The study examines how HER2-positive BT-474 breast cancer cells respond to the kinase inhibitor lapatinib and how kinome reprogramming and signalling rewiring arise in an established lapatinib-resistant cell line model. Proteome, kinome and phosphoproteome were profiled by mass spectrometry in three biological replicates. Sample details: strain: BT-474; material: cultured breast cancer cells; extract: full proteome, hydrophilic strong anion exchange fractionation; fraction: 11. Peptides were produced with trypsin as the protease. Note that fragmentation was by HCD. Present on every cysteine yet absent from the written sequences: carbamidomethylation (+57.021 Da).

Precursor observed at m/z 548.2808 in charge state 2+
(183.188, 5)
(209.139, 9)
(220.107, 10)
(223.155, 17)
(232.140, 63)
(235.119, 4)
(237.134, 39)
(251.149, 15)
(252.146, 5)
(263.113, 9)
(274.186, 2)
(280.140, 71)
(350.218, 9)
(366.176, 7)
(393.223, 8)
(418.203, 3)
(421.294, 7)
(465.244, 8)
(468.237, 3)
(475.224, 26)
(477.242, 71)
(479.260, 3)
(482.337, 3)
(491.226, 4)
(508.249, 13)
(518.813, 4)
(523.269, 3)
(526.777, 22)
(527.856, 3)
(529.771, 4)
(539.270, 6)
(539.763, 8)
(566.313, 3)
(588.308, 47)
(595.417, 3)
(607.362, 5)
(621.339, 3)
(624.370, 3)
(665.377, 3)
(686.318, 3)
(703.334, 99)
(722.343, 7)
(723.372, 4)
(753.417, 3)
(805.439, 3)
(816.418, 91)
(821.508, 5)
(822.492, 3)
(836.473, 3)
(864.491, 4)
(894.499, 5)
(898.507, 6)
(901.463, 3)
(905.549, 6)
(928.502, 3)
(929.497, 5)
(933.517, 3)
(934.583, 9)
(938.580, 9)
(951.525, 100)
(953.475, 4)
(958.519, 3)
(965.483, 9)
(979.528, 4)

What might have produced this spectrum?
[+43.0058]-VHIDIGADGR
Estimated confidence: 0.99

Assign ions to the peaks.
232.140 (y2 +GR); 418.203 (y4 +AD); 475.224 (y5 +G); 588.308 (y6 +I); 703.334 (y7 +D); 816.418 (y8 +I); 953.475 (y9 +H); 477.242 (y9++); 280.140 (b2 +[+43.0058]-VH); 393.223 (b3 +I); 508.249 (b4 +D); 621.339 (b5 +I); 468.237 (y9-H2O++); 252.146 (a2); 539.270 (p-H2O++); 539.763 (p-NH3++); 223.155 (internal HI-CO); 251.149 (internal HI); 366.176 (internal HID); 479.260 (internal HIDI)

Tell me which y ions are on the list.
y2, y4, y5, y6, y7, y8 and y9.

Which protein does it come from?
Heterogeneous nuclear ribonucleoprotein H3 (HNRNPH3, P31942), residues 223 to 232.

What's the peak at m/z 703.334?
It is y7 at m/z 703.334: the last 7 residues (DIGADGR), charge 1+.